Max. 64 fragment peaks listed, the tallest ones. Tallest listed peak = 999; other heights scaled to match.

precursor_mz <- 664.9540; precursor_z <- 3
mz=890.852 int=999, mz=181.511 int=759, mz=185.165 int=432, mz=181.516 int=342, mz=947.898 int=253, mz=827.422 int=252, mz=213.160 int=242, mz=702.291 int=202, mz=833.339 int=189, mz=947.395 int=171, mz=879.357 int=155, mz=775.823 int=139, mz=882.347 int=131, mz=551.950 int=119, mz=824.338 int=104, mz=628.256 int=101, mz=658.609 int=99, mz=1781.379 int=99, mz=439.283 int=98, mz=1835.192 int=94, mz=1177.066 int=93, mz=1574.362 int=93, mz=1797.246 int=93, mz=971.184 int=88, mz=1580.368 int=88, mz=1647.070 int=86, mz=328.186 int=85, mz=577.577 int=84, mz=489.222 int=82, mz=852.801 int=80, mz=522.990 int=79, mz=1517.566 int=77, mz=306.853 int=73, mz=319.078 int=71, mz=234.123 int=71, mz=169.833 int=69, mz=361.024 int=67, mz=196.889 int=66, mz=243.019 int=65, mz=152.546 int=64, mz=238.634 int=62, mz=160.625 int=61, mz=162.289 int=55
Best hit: VLDDFM[+15.9949]QQHANDDSWR - 0.70; VLDDFMQQHANDDSW[+15.9949]R - 0.20
Too few site-determining ions to place the modification firmly.
Protein match: Uncharacterized protein (CHLRE_17g728150v5, A8J6T1)
Position in protein: 99-114
Fragment annotation for the leading candidate:
185.165: a2
213.160: b2
328.186: b3
702.291: y11++
775.823: y12++
824.338: y13-H2O++
833.339: y13++
882.347: y14-NH3++
890.852: y14++
947.395: y15++
947.898: y15++ 13C

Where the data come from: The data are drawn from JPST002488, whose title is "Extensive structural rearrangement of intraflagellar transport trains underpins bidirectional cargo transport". The sample comes from Chlamydomonas reinhardtii. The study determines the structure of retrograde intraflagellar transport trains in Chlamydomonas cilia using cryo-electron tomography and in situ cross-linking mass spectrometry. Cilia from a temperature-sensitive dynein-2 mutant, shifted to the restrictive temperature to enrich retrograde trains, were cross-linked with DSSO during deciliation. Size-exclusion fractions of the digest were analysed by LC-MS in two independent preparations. Digested with trypsin. What were the spectra measured on? Orbitrap Eclipse.